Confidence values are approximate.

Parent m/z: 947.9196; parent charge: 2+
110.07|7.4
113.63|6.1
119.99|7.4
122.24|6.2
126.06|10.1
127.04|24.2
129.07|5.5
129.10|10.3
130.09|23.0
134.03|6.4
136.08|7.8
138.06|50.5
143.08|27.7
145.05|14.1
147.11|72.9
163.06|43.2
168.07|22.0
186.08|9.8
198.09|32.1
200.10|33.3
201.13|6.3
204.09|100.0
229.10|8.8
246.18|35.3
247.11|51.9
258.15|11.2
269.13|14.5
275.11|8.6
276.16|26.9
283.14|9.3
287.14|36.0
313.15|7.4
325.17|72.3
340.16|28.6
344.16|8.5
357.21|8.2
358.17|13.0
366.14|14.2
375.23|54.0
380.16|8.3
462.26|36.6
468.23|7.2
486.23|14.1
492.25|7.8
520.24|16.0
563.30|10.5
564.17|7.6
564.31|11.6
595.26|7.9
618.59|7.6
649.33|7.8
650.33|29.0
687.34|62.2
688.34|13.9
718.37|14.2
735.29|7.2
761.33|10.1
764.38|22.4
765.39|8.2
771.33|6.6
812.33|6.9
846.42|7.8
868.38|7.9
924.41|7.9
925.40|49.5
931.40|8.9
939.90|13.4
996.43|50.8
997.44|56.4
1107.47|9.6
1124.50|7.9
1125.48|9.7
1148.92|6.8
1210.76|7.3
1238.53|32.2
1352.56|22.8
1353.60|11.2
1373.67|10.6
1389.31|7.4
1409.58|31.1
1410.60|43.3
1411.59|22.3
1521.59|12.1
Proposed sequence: AAGSAQGNNQAC[+57.0215]N[+0.9840]STSEVK (confident)
Modified residues: carbamidomethylation on C12 and deamidation on N13
Theoretical neutral mass: 1893.8123 Da
Error: +6.5 ppm
Intensity explained: 43%
Observed mass: 1893.825 Da
Order not fixed by the main ion series: C12-N13
Ion assignments:
147.11  y1
997.44  y9 13C
375.23  y3
996.43  y9
925.40  y8
462.26  y4
287.14  b4
246.18  y2
200.10  b3
1238.53  y11
1409.58  y13
650.33  y6
340.16  b5-18
143.08  b2
130.09  y1-17
1352.56  y12
269.13  b4-18
486.23  b6
358.17  b5
563.30  y5
129.10  y1-18
1107.47  y10-17
344.16  int GSAQ
357.21  y3-18
1124.50  y10
468.23  b6-18
771.33  b9

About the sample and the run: The sample under study is from Homo sapiens. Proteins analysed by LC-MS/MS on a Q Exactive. Recorded for this sample: method: Q Exactive, LC-MS/MS. Protein cleavage by trypsin. Fragmentation was done with HCD.